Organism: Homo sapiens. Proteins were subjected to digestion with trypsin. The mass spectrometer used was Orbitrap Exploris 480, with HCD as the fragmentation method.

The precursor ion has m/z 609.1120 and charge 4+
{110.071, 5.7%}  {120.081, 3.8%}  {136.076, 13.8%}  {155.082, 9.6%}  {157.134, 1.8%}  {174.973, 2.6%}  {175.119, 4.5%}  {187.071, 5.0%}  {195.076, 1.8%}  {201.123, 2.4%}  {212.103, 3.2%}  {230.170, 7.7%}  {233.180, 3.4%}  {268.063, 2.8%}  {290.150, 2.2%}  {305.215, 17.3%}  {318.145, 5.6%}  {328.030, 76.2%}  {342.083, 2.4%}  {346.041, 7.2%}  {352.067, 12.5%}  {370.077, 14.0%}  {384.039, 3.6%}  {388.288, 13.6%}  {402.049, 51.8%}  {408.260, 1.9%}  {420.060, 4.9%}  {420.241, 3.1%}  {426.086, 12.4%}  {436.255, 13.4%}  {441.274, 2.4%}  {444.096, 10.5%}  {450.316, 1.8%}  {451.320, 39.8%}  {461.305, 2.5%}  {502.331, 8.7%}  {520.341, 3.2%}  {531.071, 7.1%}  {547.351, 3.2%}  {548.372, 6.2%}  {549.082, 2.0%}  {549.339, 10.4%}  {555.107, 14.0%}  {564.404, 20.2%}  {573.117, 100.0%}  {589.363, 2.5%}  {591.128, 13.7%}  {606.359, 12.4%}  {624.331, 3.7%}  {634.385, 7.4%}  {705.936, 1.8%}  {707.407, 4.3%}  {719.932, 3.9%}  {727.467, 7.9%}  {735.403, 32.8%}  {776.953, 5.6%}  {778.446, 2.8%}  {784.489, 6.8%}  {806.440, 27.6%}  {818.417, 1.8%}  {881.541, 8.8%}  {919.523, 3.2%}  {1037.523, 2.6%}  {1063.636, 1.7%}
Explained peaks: 451.320 = y(1) +K(+304.21), 564.404 = y(2) +I, 727.467 = y(3) +Y, 784.489 = y(4) +G, 881.541 = y(5) +P, 441.274 = y(5)^2, 436.255 = b(1) +(+304.21)-M, 549.339 = b(2) +L, 606.359 = b(3) +G, 735.403 = b(4) +E, 806.440 = b(5) +A, 919.523 = b(6) +L, 719.932 = b(8)^2 +SK(+304.21), 776.953 = b(9)^2 +N, 705.936 = y(7)-17^2, 408.260 = a(1), 707.407 = a(4), 778.446 = a(5), 318.145 = internal-PGY, 634.385 = internal-SK(+304.21)N, 136.076 = immonium Y, 305.215 = tag ion
Top hit: (+304.21)-MLGEALSK(+304.21)NPGYIK(+304.21) (prob. 99%)
Modified residues: a TMTpro tag on the N-terminus, a TMTpro tag on K8 and a TMTpro tag on K14
Elemental formula: C92[13C]21H188N20[15N]6O29S
Precursor error: -3.9 ppm
Bond coverage: 12 of 13
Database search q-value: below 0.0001
Source protein: Prohibitin-2 (PHB2, Q99623)
Location: 237-250
Taxon: Homo sapiens
Observed mass: 2432.419 Da